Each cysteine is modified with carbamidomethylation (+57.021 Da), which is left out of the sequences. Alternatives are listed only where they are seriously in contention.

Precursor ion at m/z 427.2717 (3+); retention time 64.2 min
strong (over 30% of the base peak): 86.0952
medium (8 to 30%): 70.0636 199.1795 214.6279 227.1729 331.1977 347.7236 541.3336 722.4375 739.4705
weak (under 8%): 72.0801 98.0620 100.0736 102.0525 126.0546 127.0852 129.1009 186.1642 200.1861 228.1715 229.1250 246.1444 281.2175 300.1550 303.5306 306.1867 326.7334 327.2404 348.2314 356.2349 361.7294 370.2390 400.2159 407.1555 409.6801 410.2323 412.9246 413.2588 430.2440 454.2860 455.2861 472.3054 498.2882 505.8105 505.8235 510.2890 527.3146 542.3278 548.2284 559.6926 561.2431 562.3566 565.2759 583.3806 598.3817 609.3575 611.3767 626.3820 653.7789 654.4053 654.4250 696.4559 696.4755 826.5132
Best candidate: ILVEK(carb)ILPPSK (90%)
Modifications: carbamylation on K5; Formula: C60H106N14O16; Theoretical neutral mass: 1278.7911 Da; Precursor mass error: +1.7 ppm; Share of listed intensity explained: 65%; Bonds covered: 6 of 10; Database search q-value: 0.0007; Source protein: Protein groES (L484_013551, W9R2W1); Observed mass: 1278.793 Da; Order not shown by the fragments: V3-E4, P9-K11
Matched peaks: 70.0636 imm P, 72.0801 imm V, 86.0952 imm L/I, 129.1009 y1-H2O, 199.1795 a2, 214.6279 y4²⁺, 227.1729 b2, 331.1977 y3, 361.7294 b6-NH3²⁺, 370.2390 b6²⁺, 400.2159 int VEK(carb), 410.2323 y4-H2O, 413.2588 y7²⁺, 455.2861 b4, 527.3146 y9²⁺, 541.3336 y5, 609.3575 b5-NH3, 626.3820 b5, 654.4250 y6, 722.4375 b6-NH3, 739.4705 b6

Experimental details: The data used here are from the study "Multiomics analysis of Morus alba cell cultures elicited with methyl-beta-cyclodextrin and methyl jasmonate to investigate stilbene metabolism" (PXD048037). Sample organism: Morus alba. Sample details: material: suspension culture cells; extract: total protein, phenol extraction, tryptic digest. The digest was prepared with trypsin. The instrument was 6550 iFunnel Q-TOF LC/MS, and the fragmentation method was CID.